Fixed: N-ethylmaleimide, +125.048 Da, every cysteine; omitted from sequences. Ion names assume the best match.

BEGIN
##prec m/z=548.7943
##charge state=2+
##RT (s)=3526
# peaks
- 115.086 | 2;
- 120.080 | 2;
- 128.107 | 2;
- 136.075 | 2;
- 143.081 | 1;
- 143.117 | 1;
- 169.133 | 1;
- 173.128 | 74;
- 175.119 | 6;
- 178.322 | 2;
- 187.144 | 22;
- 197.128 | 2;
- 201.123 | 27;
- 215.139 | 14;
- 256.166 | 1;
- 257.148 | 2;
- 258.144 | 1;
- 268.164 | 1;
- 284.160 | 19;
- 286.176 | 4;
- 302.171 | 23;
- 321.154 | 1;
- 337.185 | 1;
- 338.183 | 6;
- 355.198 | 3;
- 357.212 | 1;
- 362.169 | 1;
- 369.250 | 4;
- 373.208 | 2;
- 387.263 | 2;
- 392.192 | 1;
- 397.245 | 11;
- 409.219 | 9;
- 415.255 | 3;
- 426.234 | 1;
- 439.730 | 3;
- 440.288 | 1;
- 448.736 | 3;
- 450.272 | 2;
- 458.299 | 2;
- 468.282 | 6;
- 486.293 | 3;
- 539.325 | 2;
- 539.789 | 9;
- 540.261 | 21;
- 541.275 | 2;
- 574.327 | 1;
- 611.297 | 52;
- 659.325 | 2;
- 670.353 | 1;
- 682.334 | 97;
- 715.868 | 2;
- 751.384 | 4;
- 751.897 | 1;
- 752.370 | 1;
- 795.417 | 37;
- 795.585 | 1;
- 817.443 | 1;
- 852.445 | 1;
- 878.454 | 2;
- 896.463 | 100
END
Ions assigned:
y1 +R	175.119
y2 +Y	338.183
y3 +A	409.219
y4 +M	540.261
y5 +A	611.297
y6 +A	682.334
y7 +L	795.417
y8 +T	896.463
y8^2+	448.736
b2 +SI	201.123
b3 +T	302.171
b4 +L	415.255
b5 +A	486.293
y2-NH3	321.154
y3-NH3	392.192
y8-H2O	878.454
y8-H2O^2+	439.730
b3-H2O	284.160
b4-H2O	397.245
b5-H2O	468.282
b7-H2O	670.353
a2	173.128
a4	387.263
a5	458.299
p-H2O^2+	539.789
internal AA-CO	115.086
internal AA	143.081
internal IT-CO	187.144
internal IT-H2O	197.128
internal IT	215.139
internal LAA	256.166
internal TLA-H2O	268.164
internal TLA	286.176
internal TLAA	357.212
immonium Y	136.075
ID: SITLAAMAYR [firm]
Mods: none
Intensity explained: 92%
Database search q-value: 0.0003
Residues the ladder does not order: S1-I2

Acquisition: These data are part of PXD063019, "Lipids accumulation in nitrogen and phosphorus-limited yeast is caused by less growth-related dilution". Species listed for the study: Yarrowia lipolytica and Rhodotorula toruloides. Experimental condition: strain: IFO0880; material: cells; method: label-free data-dependent acquisition, Orbitrap Fusion Lumos. Protease used: trypsin. Peptide fragmentation: HCD.